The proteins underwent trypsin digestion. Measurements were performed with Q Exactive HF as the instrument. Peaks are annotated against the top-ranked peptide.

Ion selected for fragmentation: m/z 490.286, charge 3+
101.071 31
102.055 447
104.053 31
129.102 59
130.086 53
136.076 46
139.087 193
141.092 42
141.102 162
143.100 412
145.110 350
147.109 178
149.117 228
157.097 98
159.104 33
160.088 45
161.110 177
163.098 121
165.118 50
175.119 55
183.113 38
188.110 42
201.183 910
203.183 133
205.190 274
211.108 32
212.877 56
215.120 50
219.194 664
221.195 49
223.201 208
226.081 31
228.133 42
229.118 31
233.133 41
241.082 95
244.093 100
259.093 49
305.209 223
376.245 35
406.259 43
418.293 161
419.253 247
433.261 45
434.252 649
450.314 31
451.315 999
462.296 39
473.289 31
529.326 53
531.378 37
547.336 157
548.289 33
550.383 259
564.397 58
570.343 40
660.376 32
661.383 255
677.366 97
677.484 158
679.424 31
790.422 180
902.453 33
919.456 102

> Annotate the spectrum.
- Imm-E, 102.055
- tag ion, 305.209
- a1, 406.259
- b1, 434.252
- y1, 451.315
- b2-H2O, 529.326
- b2, 547.336
- y2, 550.383
- b3, 661.383
- y3, 679.424
- b4, 790.422
- b5, 919.456

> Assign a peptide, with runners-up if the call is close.
[iTRAQ8plex]-ELNEEVK[iTRAQ8plex] - 0.95

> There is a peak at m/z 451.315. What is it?
That peak, m/z 451.315, is y1: the last residue (K), charge 1+.

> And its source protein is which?
Acetyltransferase component of pyruvate dehydrogenase complex (A0A3Q1ESQ8), residues 461 to 467.

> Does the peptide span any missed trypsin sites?
No, none.